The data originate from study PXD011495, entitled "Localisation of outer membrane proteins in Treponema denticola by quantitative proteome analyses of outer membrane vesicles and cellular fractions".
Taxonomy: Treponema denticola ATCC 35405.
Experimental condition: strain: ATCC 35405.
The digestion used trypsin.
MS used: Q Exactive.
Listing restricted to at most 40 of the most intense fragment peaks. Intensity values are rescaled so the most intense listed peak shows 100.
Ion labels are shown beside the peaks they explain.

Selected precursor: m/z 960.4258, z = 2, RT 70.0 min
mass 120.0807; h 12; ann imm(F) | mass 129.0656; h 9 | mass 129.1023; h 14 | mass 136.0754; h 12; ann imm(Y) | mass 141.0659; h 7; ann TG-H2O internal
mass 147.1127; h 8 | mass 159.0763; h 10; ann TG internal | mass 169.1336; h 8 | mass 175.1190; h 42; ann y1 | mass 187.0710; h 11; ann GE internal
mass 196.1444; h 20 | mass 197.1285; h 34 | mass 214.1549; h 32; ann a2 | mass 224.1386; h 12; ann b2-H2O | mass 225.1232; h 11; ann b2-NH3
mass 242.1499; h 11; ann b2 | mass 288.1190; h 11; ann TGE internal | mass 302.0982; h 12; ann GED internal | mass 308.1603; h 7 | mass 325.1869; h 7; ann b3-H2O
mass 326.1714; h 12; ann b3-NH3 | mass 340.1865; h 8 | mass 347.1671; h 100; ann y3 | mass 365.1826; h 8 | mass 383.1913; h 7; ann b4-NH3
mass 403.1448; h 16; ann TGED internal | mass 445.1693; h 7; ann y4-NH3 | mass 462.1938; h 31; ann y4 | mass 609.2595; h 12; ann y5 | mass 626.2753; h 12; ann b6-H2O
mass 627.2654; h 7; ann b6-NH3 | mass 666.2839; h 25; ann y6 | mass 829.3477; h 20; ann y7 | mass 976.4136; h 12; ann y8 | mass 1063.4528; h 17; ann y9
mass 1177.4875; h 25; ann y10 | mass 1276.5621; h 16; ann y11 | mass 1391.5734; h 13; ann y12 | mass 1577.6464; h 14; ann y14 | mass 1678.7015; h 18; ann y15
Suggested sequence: QLTGEDVNSFYGFDGDR 0.99
Modifications: none | Chemical formula: C83H118N22O31 | Theoretical neutral mass: 1918.8333 Da | Error: +1.9 ppm | Bond coverage: 13 of 16 | Organism: Treponema denticola | Precursor neutral mass: 1918.837 Da